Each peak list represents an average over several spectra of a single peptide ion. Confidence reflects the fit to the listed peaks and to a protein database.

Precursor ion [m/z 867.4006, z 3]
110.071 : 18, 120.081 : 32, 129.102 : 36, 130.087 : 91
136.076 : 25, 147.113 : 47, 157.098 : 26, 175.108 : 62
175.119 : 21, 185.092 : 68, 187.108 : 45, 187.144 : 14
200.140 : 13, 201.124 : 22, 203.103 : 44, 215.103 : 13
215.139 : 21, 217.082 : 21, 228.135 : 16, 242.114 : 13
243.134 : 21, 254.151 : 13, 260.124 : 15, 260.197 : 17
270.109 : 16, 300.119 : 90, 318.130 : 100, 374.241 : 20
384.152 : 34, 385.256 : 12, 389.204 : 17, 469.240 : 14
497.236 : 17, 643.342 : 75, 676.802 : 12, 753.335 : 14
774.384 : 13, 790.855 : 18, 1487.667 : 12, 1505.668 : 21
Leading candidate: TTDVTGTIELPEGVEM[Oxidation]VMPGDNIK with a potassium ion in place of a proton (+37.956 Da); the site is not settled
Confidence: 90%
Lower-ranked matches: none close
Ion assignments:
129.102: y1-H2O+
130.087: y1-NH3+
147.113: y1+
157.098: GV internal
175.108: a2+
185.092: b2-H2O+
187.108: DV-CO internal
187.144: TI-CO internal
200.140: NI-CO internal
201.124: VT internal
203.103: b2+
215.103: DV internal
215.139: TI internal
217.082: TD internal
228.135: NI internal
242.114: TGT-H2O internal
260.124: TGT internal
260.197: y2+
270.109: PGD internal
300.119: b3-H2O+
318.130: b3+
374.241: y3+
384.152: PGDN internal
497.236: PGDNI internal
643.342: y6+
774.384: y7+

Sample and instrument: The sample was taken from Escherichia coli. Precursors were fragmented using HCD.